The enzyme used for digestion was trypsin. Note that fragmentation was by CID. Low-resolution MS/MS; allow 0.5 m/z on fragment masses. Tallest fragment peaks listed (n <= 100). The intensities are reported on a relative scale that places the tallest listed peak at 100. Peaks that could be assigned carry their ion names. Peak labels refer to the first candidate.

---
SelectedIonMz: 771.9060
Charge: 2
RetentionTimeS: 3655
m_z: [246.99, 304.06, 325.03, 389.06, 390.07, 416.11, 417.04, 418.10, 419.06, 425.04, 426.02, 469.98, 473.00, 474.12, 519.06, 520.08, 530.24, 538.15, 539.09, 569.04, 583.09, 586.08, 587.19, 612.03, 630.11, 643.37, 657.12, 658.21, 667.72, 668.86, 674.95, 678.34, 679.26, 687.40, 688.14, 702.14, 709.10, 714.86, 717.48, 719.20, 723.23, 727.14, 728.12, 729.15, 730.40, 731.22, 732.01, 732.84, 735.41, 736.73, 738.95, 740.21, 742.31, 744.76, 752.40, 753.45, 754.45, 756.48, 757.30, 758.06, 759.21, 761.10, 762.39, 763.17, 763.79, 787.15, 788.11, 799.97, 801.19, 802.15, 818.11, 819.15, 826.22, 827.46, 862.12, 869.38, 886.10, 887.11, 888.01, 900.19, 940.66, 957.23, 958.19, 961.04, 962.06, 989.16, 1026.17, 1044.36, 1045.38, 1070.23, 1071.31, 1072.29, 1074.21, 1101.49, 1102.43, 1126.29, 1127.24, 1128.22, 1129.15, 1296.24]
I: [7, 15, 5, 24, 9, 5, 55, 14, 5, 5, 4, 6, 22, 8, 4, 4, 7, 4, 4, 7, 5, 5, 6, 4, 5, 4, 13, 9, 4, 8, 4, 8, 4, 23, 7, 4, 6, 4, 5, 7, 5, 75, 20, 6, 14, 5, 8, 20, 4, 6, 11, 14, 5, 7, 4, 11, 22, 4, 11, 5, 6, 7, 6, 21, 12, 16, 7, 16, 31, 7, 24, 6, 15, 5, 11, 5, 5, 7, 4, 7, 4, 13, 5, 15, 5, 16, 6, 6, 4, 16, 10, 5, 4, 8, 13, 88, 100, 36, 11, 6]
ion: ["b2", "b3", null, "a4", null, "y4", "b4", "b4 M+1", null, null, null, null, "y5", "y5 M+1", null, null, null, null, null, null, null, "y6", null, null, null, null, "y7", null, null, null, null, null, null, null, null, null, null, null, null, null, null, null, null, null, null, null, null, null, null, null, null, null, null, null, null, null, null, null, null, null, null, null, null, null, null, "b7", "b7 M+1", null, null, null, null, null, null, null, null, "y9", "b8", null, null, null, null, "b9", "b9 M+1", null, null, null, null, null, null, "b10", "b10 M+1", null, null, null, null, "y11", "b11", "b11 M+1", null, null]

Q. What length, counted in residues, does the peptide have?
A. Residues: 15.

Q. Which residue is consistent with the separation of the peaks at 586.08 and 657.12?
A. It works out to 71.04, which fits alanine (A) (residue mass 71.04).

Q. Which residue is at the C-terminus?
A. Lysine, i.e. K.

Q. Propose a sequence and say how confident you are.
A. VM[Oxidation]GIPC[Carbamidomethyl]LVAIGPDGK (prob. 0.99)

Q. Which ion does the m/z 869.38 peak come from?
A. The peak at m/z 869.38 is the ion y9, which here means the last 9 residues (LVAIGPDGK), charge 1+.

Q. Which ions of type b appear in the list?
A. b2, b3, b4, b7, b8, b9, b10 and b11.

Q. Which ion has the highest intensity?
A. m/z 1127.24 is b11: the first 11 residues (VMGIPCLVAIG), charge 1+.

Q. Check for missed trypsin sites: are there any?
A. Missed sites: 0.